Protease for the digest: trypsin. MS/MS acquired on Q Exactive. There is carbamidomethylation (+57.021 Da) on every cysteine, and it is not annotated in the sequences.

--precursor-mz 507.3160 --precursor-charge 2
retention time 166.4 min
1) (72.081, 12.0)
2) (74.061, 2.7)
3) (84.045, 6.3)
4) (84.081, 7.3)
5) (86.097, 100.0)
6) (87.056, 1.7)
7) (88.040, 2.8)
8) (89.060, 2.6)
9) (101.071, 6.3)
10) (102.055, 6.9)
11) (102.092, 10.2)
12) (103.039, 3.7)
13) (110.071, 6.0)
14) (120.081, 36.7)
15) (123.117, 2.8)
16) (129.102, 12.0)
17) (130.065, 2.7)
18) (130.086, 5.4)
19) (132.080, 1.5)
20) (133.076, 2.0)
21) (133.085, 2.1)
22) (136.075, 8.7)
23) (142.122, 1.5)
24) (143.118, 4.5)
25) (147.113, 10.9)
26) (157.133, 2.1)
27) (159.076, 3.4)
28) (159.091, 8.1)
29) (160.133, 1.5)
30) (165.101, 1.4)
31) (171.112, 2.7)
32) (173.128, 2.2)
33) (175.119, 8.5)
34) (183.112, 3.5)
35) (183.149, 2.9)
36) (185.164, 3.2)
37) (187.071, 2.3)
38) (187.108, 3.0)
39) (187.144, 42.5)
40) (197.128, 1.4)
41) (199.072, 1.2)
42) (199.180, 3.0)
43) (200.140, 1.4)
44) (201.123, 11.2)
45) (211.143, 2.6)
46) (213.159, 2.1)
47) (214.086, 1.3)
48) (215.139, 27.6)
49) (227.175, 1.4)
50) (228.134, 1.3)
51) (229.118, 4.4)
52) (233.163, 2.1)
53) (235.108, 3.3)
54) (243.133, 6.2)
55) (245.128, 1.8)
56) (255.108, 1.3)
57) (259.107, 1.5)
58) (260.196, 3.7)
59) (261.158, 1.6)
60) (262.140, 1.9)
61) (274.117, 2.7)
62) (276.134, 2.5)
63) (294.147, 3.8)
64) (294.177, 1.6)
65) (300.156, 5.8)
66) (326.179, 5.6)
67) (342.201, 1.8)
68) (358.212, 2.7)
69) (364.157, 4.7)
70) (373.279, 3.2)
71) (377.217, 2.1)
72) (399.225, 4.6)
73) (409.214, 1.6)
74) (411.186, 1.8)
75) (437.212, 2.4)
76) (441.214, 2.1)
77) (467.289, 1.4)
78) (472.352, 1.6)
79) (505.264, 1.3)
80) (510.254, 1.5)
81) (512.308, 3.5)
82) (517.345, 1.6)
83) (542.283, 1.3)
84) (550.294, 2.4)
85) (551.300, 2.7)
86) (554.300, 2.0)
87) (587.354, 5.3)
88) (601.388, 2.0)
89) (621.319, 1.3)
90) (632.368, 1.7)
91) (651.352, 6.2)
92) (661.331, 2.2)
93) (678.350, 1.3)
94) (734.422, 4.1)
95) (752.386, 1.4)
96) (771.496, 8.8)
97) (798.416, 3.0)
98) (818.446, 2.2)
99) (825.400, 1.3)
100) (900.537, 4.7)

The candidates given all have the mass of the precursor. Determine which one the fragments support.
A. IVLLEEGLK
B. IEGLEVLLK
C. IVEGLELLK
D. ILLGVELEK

Final answer: B, IEGLEVLLK. Matched b and y ions by option: 4 for A, 10 for B, 8 for C and 3 for D.

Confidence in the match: 99%
Interpreted peaks:
| m/z | ion |
|---|---|
| 72.081 | V immonium |
| 84.045 | E-H2O immonium |
| 84.081 | K-NH3 immonium |
| 86.097 | L/I immonium |
| 102.055 | E immonium |
| 129.102 | y1-H2O+ |
| 130.086 | y1-NH3+ |
| 147.113 | y1+ |
| 215.139 | a2+ |
| 243.133 | b2+ |
| 260.196 | y2+ |
| 300.156 | b3+ |
| 342.201 | LEV internal |
| 373.279 | y3+ |
| 399.225 | GLEV internal |
| 472.352 | y4+ |
| 542.283 | b5+ |
| 601.388 | y5+ |
| 771.496 | y7+ |
| 900.537 | y8+ |
Further peaks fit a co-eluting peptide: TIFPLFM[Oxidation]K, 2+, precursor 506.78. Ions: y2+ 294.147, y3+ 441.214, y4+ 554.300, y5+ 651.352, y6+ 798.416